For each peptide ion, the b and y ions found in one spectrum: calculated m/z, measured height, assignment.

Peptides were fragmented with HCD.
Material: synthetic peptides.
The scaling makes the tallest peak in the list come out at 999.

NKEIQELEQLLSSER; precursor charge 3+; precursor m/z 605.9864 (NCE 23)
175.119(60) y1
296.158(40) y5++
304.162(40) y2
352.701(50) y6++
371.690(50) b6++
372.188(40) b3
391.194(150) y3
416.730(70) y7++
428.232(40) b7++
478.226(699) y4
481.251(30) y8++
485.272(70) b4
492.753(210) b8++
556.783(450) b9++
591.310(999) y5
613.330(639) b5
669.867(140) b11++
704.394(350) y6
713.383(50) b12++
742.373(320) b6
787.407(50) y13++
832.452(290) y7
855.457(230) b7
961.495(140) y8
984.500(160) b8
1112.558(190) b9
1225.642(50) b10

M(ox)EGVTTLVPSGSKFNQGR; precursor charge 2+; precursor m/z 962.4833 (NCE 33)
175.119(20) y1
277.085(100) b2
334.107(90) b3
360.199(20) y3
433.175(60) b4
474.242(20) y4
534.223(20) b5
539.275(30) y10++
621.310(30) y5
635.271(10) b6
748.355(20) b7
824.444(10) y16++
836.437(10) y7
847.423(10) b8
893.459(20) y8
944.476(10) b9
980.491(30) y9
1077.544(999) y10
1176.612(230) y11
1289.696(90) y12
1390.744(100) y13
1491.791(140) y14
1647.881(20) y16

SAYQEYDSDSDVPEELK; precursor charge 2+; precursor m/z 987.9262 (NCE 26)
147.113(50) y1
260.197(80) y2
322.140(80) b3
389.239(40) y3
450.198(80) b4
579.241(140) b5
615.335(999) y5
714.403(120) y6
742.304(50) b6
827.360(60) y14++
829.430(40) y7
908.892(60) y15++
916.462(110) y8
1031.489(70) y9
1059.390(40) b9
1118.521(180) y10
1233.548(360) y11
1261.449(50) b11
1360.518(70) b12
1396.611(390) y12
1525.654(260) y13
1653.713(50) y14

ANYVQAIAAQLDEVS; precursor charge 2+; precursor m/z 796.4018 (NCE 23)
106.050(20) y1
186.087(80) b2
205.118(310) y2
334.161(40) y3
349.151(320) b3
448.219(360) b4
449.188(40) y4
562.272(140) y5
576.278(230) b5
647.315(480) b6
690.330(230) y6
760.399(999) b7
831.436(360) b8
832.405(579) y8
902.473(310) b9
945.489(130) y9
1016.526(100) y10
1030.532(210) b10
1143.616(170) b11
1144.584(140) y11
1243.653(20) y12
1258.643(80) b12
1387.685(320) b13

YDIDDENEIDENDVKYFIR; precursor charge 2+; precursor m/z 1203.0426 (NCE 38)
175.119(470) y1
279.098(709) b2
288.203(200) y2
392.182(90) b3
435.271(559) y3
507.209(160) b4
592.309(30) y9++
598.335(639) y4
622.235(90) b5
649.822(40) y10++
726.430(430) y5
751.278(60) b6
825.498(999) y6
940.525(230) y7
994.364(70) b8
1054.568(390) y8
1183.611(559) y9
1298.638(829) y10
1411.722(400) y11
1540.764(110) y12
1654.807(80) y13

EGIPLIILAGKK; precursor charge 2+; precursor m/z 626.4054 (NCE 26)
147.113(20) y1
187.071(140) b2
300.155(110) b3
332.229(20) y3
403.266(20) y4
476.831(999) y9++
510.292(10) b5
516.350(40) y5
533.373(40) y10++
623.376(20) b6
629.434(80) y6
742.519(90) y7
855.603(40) y8
952.655(559) y9

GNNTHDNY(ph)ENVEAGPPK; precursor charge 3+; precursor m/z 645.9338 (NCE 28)
147.113(60) y1
172.072(60) b2
244.166(70) y2
341.218(390) y3
398.240(370) y4
469.277(549) y5
498.664(270) b8++
563.185(180) b9++
598.320(999) y6
620.207(300) b10++
639.248(80) b6
669.741(190) b11++
697.388(450) y7
811.431(500) y8
882.865(180) y15++
940.473(100) y9
996.321(170) b8
1125.363(230) b9
1239.406(160) b10

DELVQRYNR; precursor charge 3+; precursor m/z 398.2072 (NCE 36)
175.119(320) y1
245.077(310) b2
289.162(90) y2
304.667(110) y4++
358.161(10) b3
368.696(440) y5++
418.230(999) y6++
452.225(280) y3
474.772(859) y7++
539.294(70) y8++
736.385(20) y5

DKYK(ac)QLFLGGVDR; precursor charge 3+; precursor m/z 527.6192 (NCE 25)
175.119(40) y1
244.129(20) b2
252.132(20) y5++
290.146(20) y2
308.674(110) y6++
353.182(100) b5++
382.208(30) y7++
389.214(20) y3
409.724(150) b6++
446.236(160) y4
483.258(140) b7++
503.257(999) y5
539.800(40) b8++
568.311(10) b9++
577.298(40) b4
616.341(509) y6
705.357(200) b5
763.410(180) y7
818.441(360) b6
876.494(20) y8
965.509(300) b7
1078.593(10) b8

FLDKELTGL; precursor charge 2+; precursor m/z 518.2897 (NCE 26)
132.102(160) y1
189.123(350) y2
261.160(240) b2
290.171(110) y3
373.708(10) b6++
376.187(40) b3
403.255(10) y4
424.232(20) b7++
444.755(20) y8++
452.742(40) b8++
504.282(20) b4
532.298(20) y5
633.324(40) b5
660.393(60) y6
746.408(160) b6
775.420(999) y7
847.456(250) b7
888.504(190) y8
904.477(180) b8